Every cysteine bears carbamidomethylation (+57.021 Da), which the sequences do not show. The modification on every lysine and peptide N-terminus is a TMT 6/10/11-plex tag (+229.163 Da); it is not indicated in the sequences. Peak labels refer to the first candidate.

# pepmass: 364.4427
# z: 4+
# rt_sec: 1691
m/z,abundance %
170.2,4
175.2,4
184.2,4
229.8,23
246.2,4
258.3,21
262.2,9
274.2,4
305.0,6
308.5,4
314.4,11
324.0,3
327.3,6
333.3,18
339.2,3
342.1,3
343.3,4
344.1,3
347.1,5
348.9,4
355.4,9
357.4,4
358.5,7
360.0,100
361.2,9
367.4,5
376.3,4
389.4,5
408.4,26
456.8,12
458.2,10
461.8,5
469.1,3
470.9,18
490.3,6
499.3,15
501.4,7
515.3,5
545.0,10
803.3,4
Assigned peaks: 360.0 is precursor-H2O++++, 408.4 is y7++, 229.8 is y4++, 258.3 is y5++, 470.9 is b5++, 333.3 is b6+++, 499.3 is b6++, 314.4 is b5+++, 458.2 is y4, 545.0 is y9++, 262.2 is y2, 501.4 is y8++, 367.4 is b1, 515.3 is y5, 803.3 is b4, 184.2 is b1++, 343.3 is y3-H2O, 175.2 is y1, 339.2 is a1
Peptide matches:
- HSWYHGPVSR - 99%
Mods: only the fixed ones
Elemental formula: C64[13C]4H96N19[15N]O16
Mass error: -0.1 ppm
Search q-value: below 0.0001
Observed mass: 1453.742 Da

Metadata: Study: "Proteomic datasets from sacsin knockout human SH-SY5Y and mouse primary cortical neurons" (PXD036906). Sample from Mus musculus. Digestion was done with trypsin. Spectra were acquired by CID fragmentation. Fragment m/z values are accurate only to about 0.5.